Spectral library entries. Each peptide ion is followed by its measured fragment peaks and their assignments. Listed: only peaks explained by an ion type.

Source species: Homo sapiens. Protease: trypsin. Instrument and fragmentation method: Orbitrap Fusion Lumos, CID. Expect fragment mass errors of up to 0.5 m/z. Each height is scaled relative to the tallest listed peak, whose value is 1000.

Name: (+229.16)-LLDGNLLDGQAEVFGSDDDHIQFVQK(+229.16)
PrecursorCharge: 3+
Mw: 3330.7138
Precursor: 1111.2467
Mz: [376.3, 504.4, 565.0, 571.4, 603.5, 680.0, 742.4, 750.5, 751.5, 809.6, 855.5, 860.5, 878.5, 879.5, 883.1, 932.7, 968.6, 969.6, 991.6, 992.6, 997.2, 1032.9, 1083.7, 1084.7, 1125.3, 1128.7, 1140.7, 1171.5, 1183.0, 1227.9, 1239.4, 1268.7, 1269.7, 1292.0, 1358.8, 1365.6, 1372.4, 1381.5, 1415.0, 1439.1, 1468.8, 1469.8, 1479.0, 1495.7, 1567.9, 1568.9, 1617.8, 1618.9, 1715.0, 1716.0, 1764.9, 1765.9]
h: [138, 277, 93, 434, 183, 116, 296, 406, 130, 231, 341, 105, 674, 308, 321, 258, 332, 122, 367, 162, 129, 154, 1000, 534, 531, 178, 99, 346, 116, 391, 113, 186, 116, 306, 101, 268, 137, 616, 290, 166, 150, 200, 154, 112, 120, 120, 170, 183, 122, 118, 165, 171]
annotation: ["y1", "y2", "y7²⁺", "b3", "y3", "y9²⁺", "b5", "y4", "y4 13C", "y12²⁺", "b6", "y5-H2O", "y5", "y5 13C", "y13²⁺", "y14²⁺", "b7", "b7 13C", "y6", "y6 13C", "y15²⁺ or y25³⁺", "y16²⁺", "b8", "b8 13C", "y18²⁺", "y7", "b9", "b20²⁺", "y19²⁺", "b21²⁺", "y20²⁺", "b10", "b10 13C", "b22²⁺", "y9", "b23²⁺", "y23-H2O²⁺", "y23²⁺", "b24²⁺", "y24²⁺", "b12", "b25-H2O²⁺", "b25²⁺", "y25²⁺", "b13", "b13 13C", "y12", "y12 13C", "b14", "b14 13C", "y13", "y13 13C"]
P(correct): 0.99

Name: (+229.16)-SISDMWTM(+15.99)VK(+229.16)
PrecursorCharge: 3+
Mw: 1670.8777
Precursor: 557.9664
Mz: [362.2, 376.2, 455.3, 475.4, 525.7, 552.0, 590.4, 599.2, 622.3, 648.9, 723.4, 724.4, 763.3, 949.4]
h: [142, 529, 75, 404, 116, 1000, 484, 113, 154, 482, 91, 35, 143, 181]
annotation: ["y4²⁺", "y1", "y5²⁺", "y2 or b6²⁺", "b7²⁺", "prec-H2O³⁺", "b8-H2O²⁺", "b8²⁺", "y3", "b9²⁺", "y4", "y4 13C", "b5", "b6"]
P(correct): 0.99

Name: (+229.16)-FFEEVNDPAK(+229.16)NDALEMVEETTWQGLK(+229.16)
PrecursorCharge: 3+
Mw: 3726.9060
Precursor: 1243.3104
Mz: [546.4, 653.3, 674.4, 782.4, 783.4, 860.6, 861.5, 875.7, 881.5, 933.3, 961.6, 962.6, 968.7, 995.5, 1025.4, 1062.6, 1063.6, 1089.8, 1110.5, 1111.5, 1155.4, 1191.6, 1192.7, 1204.9, 1269.5, 1310.1, 1320.7, 1321.7, 1334.0, 1384.5, 1419.7, 1550.8, 1551.8, 1592.1, 1677.1, 1863.9, 1864.9, 1865.9]
h: [125, 61, 84, 102, 59, 121, 74, 61, 55, 434, 100, 65, 102, 68, 138, 126, 89, 271, 932, 715, 227, 127, 98, 196, 91, 1000, 162, 115, 113, 79, 65, 77, 87, 69, 92, 65, 124, 86]
annotation: ["y3", "b3", "y4", "b4", "b4 13C", "y5", "y5 13C", "b11²⁺", "b5", "b12²⁺", "y6", "y6 13C", "b13²⁺", "b6", "b14²⁺", "y7", "y7 13C", "b15²⁺", "b7", "b7 13C", "b16²⁺", "y8", "y8 13C", "b17²⁺", "b18²⁺", "y19²⁺", "y9", "y9 13C", "b19²⁺", "b20²⁺", "y10", "y11", "y11 13C", "b23²⁺", "b25²⁺", "y14", "b12", "b12 13C"]
P(correct): 0.99

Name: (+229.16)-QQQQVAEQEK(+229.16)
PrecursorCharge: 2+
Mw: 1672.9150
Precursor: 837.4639
Mz: [358.1, 376.3, 458.3, 486.4, 505.2, 614.4, 633.4, 714.5, 742.4, 743.2, 762.5, 816.4, 828.9, 841.6, 912.5, 932.6, 1013.5, 1041.6, 1043.6, 1060.6, 1169.6, 1170.7, 1188.8, 1298.7, 1316.7]
h: [99, 298, 81, 97, 75, 305, 377, 86, 525, 51, 238, 183, 1000, 82, 287, 223, 50, 359, 114, 156, 103, 114, 133, 343, 261]
annotation: ["b1", "y1", "a2", "b2", "y2", "b3", "y3", "a4", "b4", "b4 13C", "y4", "y5-NH3", "prec-H2O²⁺", "b5", "b6", "y6", "a7", "b7", "y7-NH3", "y7", "b8", "y8-H2O", "y8", "b9", "y9"]
P(correct): 0.99